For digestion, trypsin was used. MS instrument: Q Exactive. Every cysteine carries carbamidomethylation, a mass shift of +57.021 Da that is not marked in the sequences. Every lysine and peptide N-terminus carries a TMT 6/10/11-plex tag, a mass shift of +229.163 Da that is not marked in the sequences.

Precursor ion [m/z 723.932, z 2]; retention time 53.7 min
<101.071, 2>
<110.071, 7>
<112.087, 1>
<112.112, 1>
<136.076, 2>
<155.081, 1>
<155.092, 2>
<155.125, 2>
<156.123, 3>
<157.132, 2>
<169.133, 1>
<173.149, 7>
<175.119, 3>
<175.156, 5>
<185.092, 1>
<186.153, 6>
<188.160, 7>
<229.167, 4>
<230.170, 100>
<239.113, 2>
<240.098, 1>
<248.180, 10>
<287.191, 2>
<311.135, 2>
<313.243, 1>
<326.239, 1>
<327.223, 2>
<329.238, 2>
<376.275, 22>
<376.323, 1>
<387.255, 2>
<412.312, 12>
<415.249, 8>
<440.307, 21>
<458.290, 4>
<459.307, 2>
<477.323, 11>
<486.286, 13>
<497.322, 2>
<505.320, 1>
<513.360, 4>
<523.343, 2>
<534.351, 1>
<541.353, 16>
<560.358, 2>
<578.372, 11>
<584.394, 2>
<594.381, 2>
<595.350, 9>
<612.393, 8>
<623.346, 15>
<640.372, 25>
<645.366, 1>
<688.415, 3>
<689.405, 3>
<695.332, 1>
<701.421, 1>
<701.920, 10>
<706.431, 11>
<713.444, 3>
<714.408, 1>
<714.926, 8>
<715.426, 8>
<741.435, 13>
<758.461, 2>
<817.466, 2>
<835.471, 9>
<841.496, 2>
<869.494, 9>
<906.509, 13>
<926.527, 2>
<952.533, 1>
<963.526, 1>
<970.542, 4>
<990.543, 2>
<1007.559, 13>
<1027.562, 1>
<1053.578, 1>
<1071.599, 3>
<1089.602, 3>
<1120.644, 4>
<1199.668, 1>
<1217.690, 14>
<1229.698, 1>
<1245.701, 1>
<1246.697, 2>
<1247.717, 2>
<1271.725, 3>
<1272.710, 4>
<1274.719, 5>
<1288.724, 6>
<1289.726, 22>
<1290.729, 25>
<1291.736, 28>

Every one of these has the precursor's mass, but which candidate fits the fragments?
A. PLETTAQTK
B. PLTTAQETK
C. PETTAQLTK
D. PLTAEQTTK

D, that is, PLTAEQTTK. Matched b and y ions per candidate: 8 for A, 12 for B, 6 for C and 15 for D.

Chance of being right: 0.99
Matched peaks: [(376.275, "y1"), (477.323, "y2"), (578.372, "y3"), (706.431, "y4"), (835.471, "y5"), (906.509, "y6"), (1007.559, "y7"), (1120.644, "y8"), (327.223, "b1"), (440.307, "b2"), (541.353, "b3"), (612.393, "b4"), (741.435, "b5"), (869.494, "b6"), (970.542, "b7"), (560.358, "y3-18"), (688.415, "y4-18"), (689.405, "y4-17"), (817.466, "y5-18"), (523.343, "b3-18"), (594.381, "b4-18"), (952.533, "b7-18"), (1053.578, "b8-18"), (412.312, "a2"), (513.360, "a3"), (584.394, "a4"), (713.444, "a5"), (841.496, "a6"), (714.926, "prec-18^2"), (715.426, "prec-17^2"), (101.071, "immonium Q"), (230.170, "tag ion")]